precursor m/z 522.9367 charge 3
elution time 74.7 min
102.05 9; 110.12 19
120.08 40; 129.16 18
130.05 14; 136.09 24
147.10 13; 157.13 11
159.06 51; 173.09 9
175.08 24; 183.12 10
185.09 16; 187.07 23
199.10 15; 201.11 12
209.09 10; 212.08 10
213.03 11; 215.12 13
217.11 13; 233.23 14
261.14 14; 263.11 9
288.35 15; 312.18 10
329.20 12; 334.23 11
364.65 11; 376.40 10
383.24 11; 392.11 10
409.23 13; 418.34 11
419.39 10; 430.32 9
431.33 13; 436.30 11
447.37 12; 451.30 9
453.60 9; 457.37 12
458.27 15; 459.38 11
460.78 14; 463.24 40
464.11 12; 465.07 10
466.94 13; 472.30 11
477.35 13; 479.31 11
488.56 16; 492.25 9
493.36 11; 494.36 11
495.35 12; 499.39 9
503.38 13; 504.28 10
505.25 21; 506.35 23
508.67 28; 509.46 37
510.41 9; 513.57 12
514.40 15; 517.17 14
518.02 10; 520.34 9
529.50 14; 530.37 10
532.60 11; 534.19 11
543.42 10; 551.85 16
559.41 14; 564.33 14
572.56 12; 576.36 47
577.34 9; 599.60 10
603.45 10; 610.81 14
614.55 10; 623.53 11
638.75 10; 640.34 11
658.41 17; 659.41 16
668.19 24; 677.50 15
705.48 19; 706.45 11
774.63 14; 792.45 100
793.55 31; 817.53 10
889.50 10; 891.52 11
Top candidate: SVFLQTVSELC[Carbamidomethyl]QR, 99%
Monoisotopic mass: 1565.7872 Da; From protein: RAP domain-containing protein (TGME49_214750, S8G4E7); Location: 669-681; Protein's organism: Toxoplasma gondii; Precursor neutral mass: 1565.788 Da
Identified fragments: {"792.45": "y(6)", "159.06": "a(2)", "576.36": "y(4)", "120.08": "F immonium", "463.24": "y(3)", "793.55": "y(6) isotope", "175.08": "y(1)", "187.07": "b(2)", "705.48": "y(5)", "447.37": "b(4)", "464.11": "y(3) isotope", "334.23": "b(3)", "891.52": "y(7)", "577.34": "y(4) isotope"}

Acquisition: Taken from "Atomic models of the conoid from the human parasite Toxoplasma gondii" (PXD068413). The sample analysed here came from Toxoplasma gondii. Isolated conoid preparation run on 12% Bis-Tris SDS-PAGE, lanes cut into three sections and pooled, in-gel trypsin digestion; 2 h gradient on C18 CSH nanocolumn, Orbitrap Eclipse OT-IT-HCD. Peptides were produced with trypsin as the protease. The experiment used Orbitrap Eclipse as its mass spectrometer. Fragment m/z values are accurate only to about 0.5.